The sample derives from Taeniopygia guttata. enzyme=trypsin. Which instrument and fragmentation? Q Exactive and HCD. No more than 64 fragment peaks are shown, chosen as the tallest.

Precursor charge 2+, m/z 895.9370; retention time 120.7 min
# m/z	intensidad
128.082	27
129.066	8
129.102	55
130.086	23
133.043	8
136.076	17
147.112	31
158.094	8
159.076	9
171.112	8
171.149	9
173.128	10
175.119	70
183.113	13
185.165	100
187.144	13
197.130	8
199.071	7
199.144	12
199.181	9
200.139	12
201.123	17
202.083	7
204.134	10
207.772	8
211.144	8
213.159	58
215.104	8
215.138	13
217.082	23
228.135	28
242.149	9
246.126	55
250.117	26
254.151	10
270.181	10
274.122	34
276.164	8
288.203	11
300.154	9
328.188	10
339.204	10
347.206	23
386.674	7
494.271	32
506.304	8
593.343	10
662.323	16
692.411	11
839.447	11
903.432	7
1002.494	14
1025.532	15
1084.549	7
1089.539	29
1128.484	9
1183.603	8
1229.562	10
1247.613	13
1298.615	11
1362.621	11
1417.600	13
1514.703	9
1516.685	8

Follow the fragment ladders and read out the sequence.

The neutral mass of the precursor (m/z 895.9370, 2+) is 1789.859 Da.

y ladder from the C-terminus, baseline water + proton = 19.018:
y1 175.119: +156.101 = R
y2 276.164: +101.045 = T
y3 347.206: +71.042 = A
y4 494.271: +147.065 = F
y5 593.343: +99.072 = V
y6 692.411: +99.068 = V
y7 839.447: +147.036 = M(+15.99)
y8 1002.494: +163.047 = Y
y9 1089.539: +87.045 = S
y11 1247.613: +158.074 = a gap consistent with A + S, or G + T
y12 1362.621: +115.008 = D
From the last y ion to the intact peptide (MH+): 428.25 = a gap of unknown composition

b fragments, read from the N-terminus, starting with one proton (1.007):
b2 213.159: +212.152 = a gap consistent with L/I + V
b3 328.188: +115.029 = D

Across the two ladders, b 328.188 to the complement of y 1362.621: 101.07 = T

Result: (212.152 Da)DTD(158.074 Da)SYM[Oxidation]VVFATR, incomplete where a mass is shown.

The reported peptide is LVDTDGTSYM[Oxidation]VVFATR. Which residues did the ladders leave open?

LV accounts for the 212.152 gap (calc. 212.152).
GT accounts for the 158.074 gap (calc. 158.069).
Whole peptide: calculated 1789.856 Da, measured 1789.859.

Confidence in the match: secure
Ions assigned:
imm. Y: 136.076
y1-NH3: 158.094
y1: 175.119
a2: 185.165
b2: 213.159
y2: 276.164
b3: 328.188
y3: 347.206
y4: 494.271
y5: 593.343
y6: 692.411
y7: 839.447
y8: 1002.494
y9: 1089.539
y11: 1247.613
y12: 1362.621